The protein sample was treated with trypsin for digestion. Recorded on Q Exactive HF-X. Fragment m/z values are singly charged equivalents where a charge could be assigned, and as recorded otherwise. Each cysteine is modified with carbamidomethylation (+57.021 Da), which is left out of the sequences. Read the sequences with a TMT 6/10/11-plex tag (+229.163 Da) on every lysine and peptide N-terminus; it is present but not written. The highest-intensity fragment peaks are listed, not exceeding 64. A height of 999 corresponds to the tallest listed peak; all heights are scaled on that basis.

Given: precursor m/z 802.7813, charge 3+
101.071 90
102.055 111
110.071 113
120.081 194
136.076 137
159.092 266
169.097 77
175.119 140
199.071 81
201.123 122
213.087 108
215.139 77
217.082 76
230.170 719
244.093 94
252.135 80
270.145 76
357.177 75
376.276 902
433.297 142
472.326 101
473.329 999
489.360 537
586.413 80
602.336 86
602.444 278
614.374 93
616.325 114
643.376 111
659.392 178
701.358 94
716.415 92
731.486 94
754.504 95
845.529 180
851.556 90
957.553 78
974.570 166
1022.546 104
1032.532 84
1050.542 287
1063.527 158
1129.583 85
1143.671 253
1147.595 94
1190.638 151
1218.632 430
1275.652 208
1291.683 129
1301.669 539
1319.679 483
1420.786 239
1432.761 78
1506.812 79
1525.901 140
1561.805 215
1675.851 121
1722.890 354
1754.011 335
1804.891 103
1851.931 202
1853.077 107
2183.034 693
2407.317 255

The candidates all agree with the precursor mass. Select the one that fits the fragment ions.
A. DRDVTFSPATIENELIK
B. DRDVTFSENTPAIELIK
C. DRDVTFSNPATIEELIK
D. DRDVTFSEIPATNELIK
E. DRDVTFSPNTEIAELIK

A - DRDVTFSPATIENELIK. Looking at matched b and y ions, we get 15 for A, 9 for B, 8 for C, 11 for D and 9 for E.

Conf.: 99%
Marked peaks: y1 (376.276) | cleaved tag (230.170) | b10-H2O (1301.669) | y2 (489.360) | b10 (1319.679) | b9 (1218.632) | b7 (1050.542) | y3 (602.444) | b12 (1561.805) | Imm-F (120.081) | y5 (845.529) | y6 (974.570) | a9 (1190.638) | a10 (1291.683) | b13 (1675.851) | b3 (616.325) | Imm-E (102.055) | a7 (1022.546) | b14 (1804.891) | y4 (731.486) | b8 (1147.595) | b8-H2O (1129.583) | b7-H2O (1032.532) | int. PAT-H2O (252.135) | y6-NH3 (957.553) | b11 (1432.761) | int. PAT (270.145) | int. IEN (357.177)